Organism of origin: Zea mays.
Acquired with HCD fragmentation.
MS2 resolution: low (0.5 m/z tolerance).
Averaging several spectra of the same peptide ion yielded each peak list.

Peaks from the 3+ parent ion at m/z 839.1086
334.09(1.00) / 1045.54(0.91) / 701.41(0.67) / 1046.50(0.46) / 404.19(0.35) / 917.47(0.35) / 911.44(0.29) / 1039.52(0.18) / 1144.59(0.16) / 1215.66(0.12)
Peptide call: FDAILPPGTGAIM(+15.99)AVGASEPTVVGTK
Conf.: 90%
Also possible: -
Formula: C112H183N27O36S; Calculated monoisotopic mass: 2514.3040 Da; Explained intensity: 89%; Order not shown by the fragments: F1-A3, I4-M13, G16-A17, S18-E19, P20-V22, V23-K26
Matched peaks:
404.19,y4
701.41,y7
917.47,y9
1045.54,y11
1144.59,y12
1215.66,y13
334.09,b3
1046.50,y11+i